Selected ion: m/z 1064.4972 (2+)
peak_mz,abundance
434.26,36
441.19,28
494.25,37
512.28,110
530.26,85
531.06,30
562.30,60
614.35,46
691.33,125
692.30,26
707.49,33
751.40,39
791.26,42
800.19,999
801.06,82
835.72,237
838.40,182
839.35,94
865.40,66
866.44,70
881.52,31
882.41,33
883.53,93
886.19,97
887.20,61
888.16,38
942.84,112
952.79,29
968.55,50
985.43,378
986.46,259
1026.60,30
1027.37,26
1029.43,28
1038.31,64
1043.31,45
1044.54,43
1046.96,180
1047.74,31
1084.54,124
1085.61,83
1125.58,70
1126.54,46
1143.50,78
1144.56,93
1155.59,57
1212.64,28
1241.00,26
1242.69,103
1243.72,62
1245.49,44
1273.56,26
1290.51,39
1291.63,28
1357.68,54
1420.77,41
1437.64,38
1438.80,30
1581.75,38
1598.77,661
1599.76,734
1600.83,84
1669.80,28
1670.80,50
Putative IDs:
1. EN(deam)LTAPGSDSAVFFEQGTTR (confidence 85%)
Elemental formula: C91H138N24O35
Theoretical neutral mass: 2126.9756 Da
Precursor error: +2.0 ppm
Matched intensity: 77%
Backbone bonds with an ion: 13 of 19
Taxon: Homo sapiens
Stretches of unproven order: E1-N2, L3-T4, G7-S8, G17-R20
What each peak is: 800.19 y15 2+ | 1599.76 y15 isotope | 1598.77 y15 | 985.43 y8 | 986.46 y8 isotope | 835.72 y16 2+ | 838.40 y7 | 691.33 y6 | 1084.54 y9 | 942.84 y18 2+ | 512.28 b5-H2O | 1242.69 y11 | 886.19 y17 2+ or b9 | 839.35 y7 isotope | 530.26 b5 | 1085.61 y9 isotope | 1143.50 b12 | 1125.58 b12-H2O | 1243.72 y11 isotope | 562.30 y5 | 1155.59 y10 | 1357.68 y12 | 1420.77 b14-NH3 | 751.40 y14 2+ | 1290.51 b13 | 1437.64 b14 | 1581.75 y15-NH3 | 434.26 y4 | 531.06 b5 isotope | 1438.80 b14 isotope | 441.19 b4-H2O | 1669.80 y16 | 1291.63 b13 isotope | 692.30 y6 isotope | 1273.56 b13-NH3

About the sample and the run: The sample material stems from Homo sapiens. Conditions of this sample: method: Orbitrap Fusion Lumos, trypsin digest, CID. The proteins had been digested by trypsin. The method of fragmentation was CID. Fragments were measured at unit resolution, so match them within 0.5 m/z.